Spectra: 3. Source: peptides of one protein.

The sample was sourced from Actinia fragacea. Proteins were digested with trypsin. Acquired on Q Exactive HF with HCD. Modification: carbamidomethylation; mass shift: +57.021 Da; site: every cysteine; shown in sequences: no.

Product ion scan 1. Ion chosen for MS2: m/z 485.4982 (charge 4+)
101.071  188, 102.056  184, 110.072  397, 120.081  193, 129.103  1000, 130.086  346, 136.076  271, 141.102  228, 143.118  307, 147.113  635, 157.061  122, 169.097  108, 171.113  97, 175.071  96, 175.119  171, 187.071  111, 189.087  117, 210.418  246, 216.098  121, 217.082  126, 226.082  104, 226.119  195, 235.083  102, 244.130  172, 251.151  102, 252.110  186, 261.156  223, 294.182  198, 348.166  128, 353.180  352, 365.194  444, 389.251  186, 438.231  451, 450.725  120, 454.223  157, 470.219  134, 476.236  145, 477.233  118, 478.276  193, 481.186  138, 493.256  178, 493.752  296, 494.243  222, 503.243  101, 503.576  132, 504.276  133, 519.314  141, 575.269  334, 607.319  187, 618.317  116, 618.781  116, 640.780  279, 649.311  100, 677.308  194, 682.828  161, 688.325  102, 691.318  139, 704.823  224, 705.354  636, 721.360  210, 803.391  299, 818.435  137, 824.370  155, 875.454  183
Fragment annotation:
147.113: y1
261.156: y2
389.251: y3
504.276: y4
618.317: y5
705.354: y6
353.180: y6²⁺
818.435: y7
875.454: y8
438.231: y8²⁺
365.194: b3
478.276: b4
607.319: b5
721.360: b6
129.103: y1-H2O
130.086: y1-NH3
244.130: y2-NH3
688.325: y6-NH3
493.256: y9-H2O²⁺
493.752: y9-NH3²⁺
348.166: b3-NH3
143.118: int GL-CO
171.113: int GL
216.098: int NT
251.151: int HL
252.110: int NH
101.071: immonium Q
102.056: immonium E
110.072: immonium H
Rank 1: INHLENTNQGLSNDKNK
Chance of being right: 0.99

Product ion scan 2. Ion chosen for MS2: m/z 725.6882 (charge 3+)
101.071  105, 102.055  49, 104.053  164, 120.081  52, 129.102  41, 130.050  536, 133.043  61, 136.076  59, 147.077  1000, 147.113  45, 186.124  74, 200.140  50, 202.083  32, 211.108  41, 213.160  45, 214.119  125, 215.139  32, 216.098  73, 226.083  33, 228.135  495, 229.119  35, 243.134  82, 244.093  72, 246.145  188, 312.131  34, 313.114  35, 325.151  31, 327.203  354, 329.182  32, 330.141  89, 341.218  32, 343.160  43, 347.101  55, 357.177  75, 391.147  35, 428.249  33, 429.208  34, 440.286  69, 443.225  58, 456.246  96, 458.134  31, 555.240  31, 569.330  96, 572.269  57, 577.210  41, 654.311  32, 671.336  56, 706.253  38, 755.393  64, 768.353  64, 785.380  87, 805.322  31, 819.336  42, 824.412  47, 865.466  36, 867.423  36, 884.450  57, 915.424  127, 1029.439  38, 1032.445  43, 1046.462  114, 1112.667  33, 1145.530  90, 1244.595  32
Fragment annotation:
147.077: y1
246.145: y2
228.135: b2
327.203: b3
440.286: b4
569.330: b5
755.393: b7
915.424: b8
1046.462: b9
1145.530: b10
1244.595: b11
130.050: y1-NH3
229.119: y2-NH3
343.160: y3-NH3
211.108: b2-NH3
1029.439: b9-NH3
200.140: a2
186.124: int NV-CO
202.083: int NS
213.160: int VL
214.119: int NV
215.139: int LE-CO
216.098: int SQ
226.083: int EN-H2O
243.134: int LE
244.093: int EN
312.131: int NSQ-H2O
329.182: int SQI
330.141: int NSQ
347.101: int GEC
357.177: int IEN
391.147: int CMV
429.208: int VNSQ
443.225: int NSQI
456.246: int NVLE
101.071: immonium Q
102.055: immonium E
104.053: immonium M
133.043: immonium C(cam)
Rank 1: INVLEGECMVVNSQIENVQ
Chance of being right: 0.99

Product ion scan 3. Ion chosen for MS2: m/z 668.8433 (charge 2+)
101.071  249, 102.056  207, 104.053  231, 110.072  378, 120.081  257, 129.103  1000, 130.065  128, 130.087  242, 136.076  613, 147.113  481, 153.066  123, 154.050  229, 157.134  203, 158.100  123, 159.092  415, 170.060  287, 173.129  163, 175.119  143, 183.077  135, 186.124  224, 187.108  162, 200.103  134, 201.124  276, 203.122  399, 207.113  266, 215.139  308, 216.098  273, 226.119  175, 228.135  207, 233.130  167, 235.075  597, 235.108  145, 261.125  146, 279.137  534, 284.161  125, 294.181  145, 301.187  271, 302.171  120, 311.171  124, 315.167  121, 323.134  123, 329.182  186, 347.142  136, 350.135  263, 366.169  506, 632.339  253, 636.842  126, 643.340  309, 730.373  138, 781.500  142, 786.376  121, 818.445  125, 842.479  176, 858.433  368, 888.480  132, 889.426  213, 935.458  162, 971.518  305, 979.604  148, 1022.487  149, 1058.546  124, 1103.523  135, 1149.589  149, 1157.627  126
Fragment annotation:
279.137: y2
366.169: y3
186.124: b2
315.167: b3
643.340: b6
730.373: b7
858.433: b8
971.518: b9
1058.546: b10
215.139: y2-CH4SO
261.125: y2-H2O
302.171: y3-CH4SO
636.842: prec-CH4SO²⁺
101.071: immonium Q
102.056: immonium E
104.053: immonium M
Rank 1: GKESQLSQISM(ox)L
Chance of being right: 0.99

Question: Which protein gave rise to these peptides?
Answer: Major antigen-like (LOC116302485, A0A6P8ILG1, Actinia tenebrosa).